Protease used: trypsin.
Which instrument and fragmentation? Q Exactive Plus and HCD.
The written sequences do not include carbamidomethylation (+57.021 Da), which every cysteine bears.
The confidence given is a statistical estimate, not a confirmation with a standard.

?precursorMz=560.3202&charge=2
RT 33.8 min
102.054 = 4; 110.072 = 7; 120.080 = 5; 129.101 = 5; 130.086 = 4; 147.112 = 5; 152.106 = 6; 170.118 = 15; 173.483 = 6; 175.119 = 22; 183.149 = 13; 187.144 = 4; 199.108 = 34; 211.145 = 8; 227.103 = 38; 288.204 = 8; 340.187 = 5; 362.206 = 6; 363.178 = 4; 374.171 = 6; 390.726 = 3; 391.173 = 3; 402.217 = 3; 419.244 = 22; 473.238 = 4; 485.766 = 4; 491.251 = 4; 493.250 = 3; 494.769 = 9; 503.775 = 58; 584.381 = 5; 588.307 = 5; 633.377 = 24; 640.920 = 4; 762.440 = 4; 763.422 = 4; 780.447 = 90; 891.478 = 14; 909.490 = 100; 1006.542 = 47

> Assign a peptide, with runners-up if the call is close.
LPEFK(hib)MLR - fairly confident

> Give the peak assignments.
102.054 → imm(E)
120.080 → imm(F)
175.119 → y1
183.149 → a2
199.108 → int(PE-CO)
211.145 → b2
227.103 → int(PE)
288.204 → y2
340.187 → b3
362.206 → int(FK(hib))
374.171 → int(PEF)
390.726 → y5++
402.217 → y3-NH3
419.244 → y3
473.238 → int(EFK(hib)-H2O)
491.251 → int(EFK(hib))
493.250 → int(FK(hib)M)
494.769 → y7-H2O++
503.775 → y7++
588.307 → int(PEFK(hib))
633.377 → y4
763.422 → y5-NH3
780.447 → y5
891.478 → y6-H2O
909.490 → y6
1006.542 → y7

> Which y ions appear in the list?
y1, y2, y3, y4, y5, y6 and y7.

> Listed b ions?
b2 and b3.